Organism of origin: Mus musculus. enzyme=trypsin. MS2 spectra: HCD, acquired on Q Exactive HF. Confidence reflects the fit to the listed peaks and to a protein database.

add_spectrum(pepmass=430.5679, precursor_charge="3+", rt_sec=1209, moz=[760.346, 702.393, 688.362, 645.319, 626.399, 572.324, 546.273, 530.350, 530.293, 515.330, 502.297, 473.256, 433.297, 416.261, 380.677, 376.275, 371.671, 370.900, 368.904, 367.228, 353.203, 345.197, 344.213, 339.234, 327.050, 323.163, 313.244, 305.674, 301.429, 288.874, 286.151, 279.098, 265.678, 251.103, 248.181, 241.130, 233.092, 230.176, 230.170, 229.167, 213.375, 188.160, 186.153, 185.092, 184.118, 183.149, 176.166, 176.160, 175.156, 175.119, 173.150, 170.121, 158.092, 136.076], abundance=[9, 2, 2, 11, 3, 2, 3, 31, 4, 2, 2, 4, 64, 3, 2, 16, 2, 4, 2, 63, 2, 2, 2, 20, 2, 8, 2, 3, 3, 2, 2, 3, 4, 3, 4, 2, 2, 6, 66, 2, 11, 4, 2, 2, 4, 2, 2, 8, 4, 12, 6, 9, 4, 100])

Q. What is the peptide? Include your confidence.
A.
  [TMT6plex]-HYDDPGK[TMT6plex] (prob. 99%)

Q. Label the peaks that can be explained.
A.
136.076 immonium Y
230.170 intact tag
433.297 y2
367.228 b1
530.350 y3
339.234 a1
376.275 y1
645.319 b3
760.346 b4
323.163 b3²⁺
265.678 y3²⁺
184.118 b1²⁺
530.293 b2
279.098 int(YD)
251.103 int(YD-CO)
371.671 b4-H2O²⁺
380.677 b4²⁺
502.297 a2

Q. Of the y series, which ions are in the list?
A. y1, y2 and y3.

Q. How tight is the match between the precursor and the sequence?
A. Since the calculated m/z is 430.5679, the error works out to +0.1 ppm.

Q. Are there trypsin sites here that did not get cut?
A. There are none.

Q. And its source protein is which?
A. Forkhead box protein G1 (Foxg1, Q60987), residues 237 to 243; the same sequence is also encoded elsewhere (other genes: 1).